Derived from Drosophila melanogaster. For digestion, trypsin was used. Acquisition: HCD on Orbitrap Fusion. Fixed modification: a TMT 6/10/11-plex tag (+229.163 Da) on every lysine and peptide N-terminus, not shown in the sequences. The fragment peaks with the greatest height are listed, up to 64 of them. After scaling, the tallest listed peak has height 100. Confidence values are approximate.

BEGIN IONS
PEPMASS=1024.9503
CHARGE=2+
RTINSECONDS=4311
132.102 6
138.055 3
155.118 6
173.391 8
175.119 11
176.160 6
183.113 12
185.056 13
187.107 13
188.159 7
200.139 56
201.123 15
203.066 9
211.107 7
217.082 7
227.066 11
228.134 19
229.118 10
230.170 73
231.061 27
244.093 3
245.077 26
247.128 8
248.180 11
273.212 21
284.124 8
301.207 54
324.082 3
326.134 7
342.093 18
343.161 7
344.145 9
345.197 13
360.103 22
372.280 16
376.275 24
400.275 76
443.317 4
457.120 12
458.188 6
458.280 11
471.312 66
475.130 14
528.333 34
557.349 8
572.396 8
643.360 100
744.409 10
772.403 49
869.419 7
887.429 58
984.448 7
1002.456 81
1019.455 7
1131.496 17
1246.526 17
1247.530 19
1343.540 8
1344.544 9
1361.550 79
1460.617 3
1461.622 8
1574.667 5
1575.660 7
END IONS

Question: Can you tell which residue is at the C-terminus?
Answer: L/I (leucine or isoleucine).

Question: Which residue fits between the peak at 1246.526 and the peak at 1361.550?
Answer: The observed gap, 115.024, agrees with the residue mass of aspartate (D), 115.027.

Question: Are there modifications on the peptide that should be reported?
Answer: No modification to report.

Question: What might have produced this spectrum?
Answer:
* AVAGDEDDEDDVNIDDI - 99%

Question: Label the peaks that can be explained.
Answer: b_5 = 643.360, b_8 = 1002.456, b_11 = 1361.550, b_2 = 400.275, tag ion = 230.170, b_3 = 471.312, b_7 = 887.429, int(NI-CO) = 200.139, b_1 = 301.207, b_6 = 772.403, b_4 = 528.333, int(DD) = 231.061, int(DE) = 245.077, int(DED) = 360.103, a_1 = 273.212, b_10 iso1 = 1247.530, int(NI) = 228.134, int(DED-H2O) = 342.093, b_9 = 1131.496, b_10 = 1246.526, a_2 = 372.280, int(DEDD) = 475.130, int(DE-H2O) = 227.066, y_2-H2O = 229.118, a_6 = 744.409, b_11-H2O iso1 = 1344.544, y_3-H2O = 344.145, int(DD-CO) = 203.066, b_11-H2O = 1343.540, y_2 = 247.128, b_13 iso1 = 1575.660, int(DE-CO) = 217.082, int(NID) = 343.161, b_8-H2O = 984.448, b_7-H2O = 869.419, int(NIDD) = 458.188, y_1 = 132.102, b_13 = 1574.667, a_3 = 443.317, b_12 = 1460.617, int(AGD) = 244.093

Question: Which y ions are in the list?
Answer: y1 and y2.

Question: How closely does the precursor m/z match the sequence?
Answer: The calculated m/z is 1024.9527, so the error is -2.3 ppm.

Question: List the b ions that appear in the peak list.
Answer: b1, b2, b3, b4, b5, b6, b7, b8, b9, b10, b11, b12 and b13.